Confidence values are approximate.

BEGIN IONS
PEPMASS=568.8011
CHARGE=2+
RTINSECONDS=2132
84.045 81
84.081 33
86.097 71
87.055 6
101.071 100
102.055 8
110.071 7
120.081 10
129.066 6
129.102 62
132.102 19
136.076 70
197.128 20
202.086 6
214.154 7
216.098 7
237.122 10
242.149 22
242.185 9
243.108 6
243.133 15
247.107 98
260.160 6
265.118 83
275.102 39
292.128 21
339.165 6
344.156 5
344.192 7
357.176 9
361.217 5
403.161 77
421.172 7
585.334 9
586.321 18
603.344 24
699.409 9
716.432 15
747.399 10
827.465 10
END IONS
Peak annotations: 132.102: y1; 260.160: y2; 603.344: y5; 716.432: y6; 421.172: b3; 242.149: y2-H2O; 243.133: y2-NH3; 357.176: y3-NH3; 585.334: y5-H2O; 586.321: y5-NH3; 699.409: y6-NH3; 827.465: y7-NH3; 275.102: b2-H2O; 403.161: b3-H2O; 102.055: a1; 265.118: a2; 216.098: internal-TN; 242.185: internal-IK; 243.108: internal-NQ; 292.128: internal-YQ; 344.156: internal-TNQ; 344.192: internal-KTN; 84.045: Imm-E-H2O; 84.081: Imm-K-NH3; 86.097: Imm-L/I; 87.055: Imm-N; 101.071: Imm-Q; 136.076: Imm-Y
Proposed peptide: EYQIKTNQL - 0.85; alternatively YQELAGKSQL - 0.10
Chemical formula: C50H81N13O17; Theoretical neutral mass: 1135.5873 Da; Error: +0.3 ppm; Explained intensity: 76%; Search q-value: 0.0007; From protein: COMM domain-containing protein 3 (COMMD3, Q9UBI1); Location: 133-141; Species: Homo sapiens; Measured neutral mass: 1135.588 Da; Order not shown by the fragments: E1-Q3, K5-N7

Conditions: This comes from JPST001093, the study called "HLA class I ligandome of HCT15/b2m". Material from Homo sapiens was analysed. Protease treatment was omitted before the peptides were measured. Instrument: Q Exactive.